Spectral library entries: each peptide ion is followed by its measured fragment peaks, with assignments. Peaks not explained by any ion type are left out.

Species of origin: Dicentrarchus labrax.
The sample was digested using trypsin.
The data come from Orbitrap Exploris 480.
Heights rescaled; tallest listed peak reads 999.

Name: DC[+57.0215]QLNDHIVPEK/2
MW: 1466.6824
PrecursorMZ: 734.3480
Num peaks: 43
129.102 126 y1-H2O
130.086 97 y1-NH3
147.113 251 y1
199.108 66 internal PE-CO
227.103 189 internal PE
248.070 55 a2
258.145 70 y2-H2O
276.065 187 b2
276.155 108 y2
289.097 20 internal C[+57.0215]Q
350.217 33 internal HIV
355.197 53 y3-H2O
366.176 18 internal DHI
367.135 28 internal NDH
373.208 999 y3
404.123 141 b3
465.245 27 internal DHIV
472.276 162 y4
480.220 71 internal LNDH
517.208 44 b4
585.361 27 y5
587.815 18 y10-H2O++
588.310 41 y10-NH3++
676.831 28 y11++
722.423 55 y6
725.836 29 parent-NH3++
746.273 34 b6
837.450 43 y7
855.342 79 a7
866.307 35 b7-NH3
883.335 249 b7
951.492 146 y8
968.424 95 a8
978.404 20 b8-H2O
979.395 51 b8-NH3
996.421 281 b8
1064.575 128 y9
1067.497 42 a9
1078.464 68 b9-NH3
1095.489 379 b9
1175.613 46 y10-NH3
1192.635 54 y10
1321.575 36 b11
Confidence in the match: 0.99